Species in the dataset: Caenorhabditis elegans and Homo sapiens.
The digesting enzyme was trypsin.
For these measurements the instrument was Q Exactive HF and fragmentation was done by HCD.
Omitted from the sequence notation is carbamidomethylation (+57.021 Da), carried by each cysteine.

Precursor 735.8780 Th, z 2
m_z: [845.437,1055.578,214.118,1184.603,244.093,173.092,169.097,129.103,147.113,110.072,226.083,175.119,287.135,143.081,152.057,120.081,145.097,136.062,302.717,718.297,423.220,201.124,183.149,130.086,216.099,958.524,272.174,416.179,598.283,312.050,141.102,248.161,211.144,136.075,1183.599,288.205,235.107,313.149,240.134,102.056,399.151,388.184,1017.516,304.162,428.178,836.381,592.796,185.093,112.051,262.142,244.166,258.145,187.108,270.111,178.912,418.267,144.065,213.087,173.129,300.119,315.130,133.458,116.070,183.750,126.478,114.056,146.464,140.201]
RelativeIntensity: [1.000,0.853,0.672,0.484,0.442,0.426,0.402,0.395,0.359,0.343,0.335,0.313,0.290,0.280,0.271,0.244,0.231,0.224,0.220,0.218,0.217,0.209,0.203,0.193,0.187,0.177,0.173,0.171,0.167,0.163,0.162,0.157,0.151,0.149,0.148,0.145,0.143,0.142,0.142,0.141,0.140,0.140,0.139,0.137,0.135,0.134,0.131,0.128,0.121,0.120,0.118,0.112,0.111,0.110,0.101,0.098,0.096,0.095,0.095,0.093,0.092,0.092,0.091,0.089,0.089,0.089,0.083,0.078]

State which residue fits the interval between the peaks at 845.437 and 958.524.
Subtraction gives 113.087, which matches the residue mass of leucine or isoleucine (L/I) (113.084).

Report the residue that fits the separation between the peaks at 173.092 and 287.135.
For a gap of 114.043, the match is asparagine (N), with residue mass 114.043.

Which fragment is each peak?
102.06: imm E
129.10: y1-H2O
130.09: y1-NH3
145.10: a2
147.11: y1
173.09: b2
248.16: y2
270.11: b3-NH3
287.14: b3
313.15: int. PTN
315.13: int. ANE
388.18: a4
399.15: b4-NH3
416.18: b4
418.27: y4
423.22: y8++
428.18: int. PTND
598.28: int. PTNDAV
845.44: y8
958.52: y9
1055.58: y10

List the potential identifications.
TANEPLPTNDAVTK
P(correct): 0.99

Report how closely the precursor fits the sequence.
Using the theoretical m/z of 735.8754, one obtains an error of +3.6 ppm.

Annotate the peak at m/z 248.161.
That's y2 at m/z 248.161, in other words the last 2 residues (TK), charge 1+.

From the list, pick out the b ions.
b2, b3 and b4.